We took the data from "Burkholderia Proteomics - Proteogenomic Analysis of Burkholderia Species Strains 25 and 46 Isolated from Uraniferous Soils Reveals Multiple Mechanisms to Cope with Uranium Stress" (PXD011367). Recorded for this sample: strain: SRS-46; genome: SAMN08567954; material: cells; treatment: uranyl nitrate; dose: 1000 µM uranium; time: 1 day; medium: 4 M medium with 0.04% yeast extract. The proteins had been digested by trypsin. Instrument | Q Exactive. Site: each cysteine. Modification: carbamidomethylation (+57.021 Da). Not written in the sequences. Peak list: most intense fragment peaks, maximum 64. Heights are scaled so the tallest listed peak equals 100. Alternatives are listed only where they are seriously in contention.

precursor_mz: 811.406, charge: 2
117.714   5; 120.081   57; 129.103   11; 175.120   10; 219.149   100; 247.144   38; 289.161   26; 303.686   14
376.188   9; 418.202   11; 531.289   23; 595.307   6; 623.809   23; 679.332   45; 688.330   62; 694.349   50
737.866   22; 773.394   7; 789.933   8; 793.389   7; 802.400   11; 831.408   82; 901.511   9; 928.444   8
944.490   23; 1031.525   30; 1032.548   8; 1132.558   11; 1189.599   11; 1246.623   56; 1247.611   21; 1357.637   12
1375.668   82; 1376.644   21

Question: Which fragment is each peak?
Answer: 175.12 -> y1, 289.16 -> y2, 418.20 -> y3, 531.29 -> y4, 694.35 -> y5, 831.41 -> y6, 944.49 -> y7, 1031.53 -> y8, 1132.56 -> y9, 1189.60 -> y10, 595.31 -> y10²⁺, 1246.62 -> y11, 623.81 -> y11²⁺, 1375.67 -> y12, 688.33 -> y12²⁺, 737.87 -> y13²⁺, 247.14 -> b2, 376.19 -> b3, 928.44 -> b9, 1357.64 -> y12-H2O, 679.33 -> y12-H2O²⁺, 773.39 -> b8-H2O, 219.15 -> a2, 802.40 -> precursor-H2O²⁺, 120.08 -> F immonium

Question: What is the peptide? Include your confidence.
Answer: FVEGGTSIHYLENR
Match probability: 0.99
Other possibilities: none found

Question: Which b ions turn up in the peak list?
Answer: b2, b3 and b9.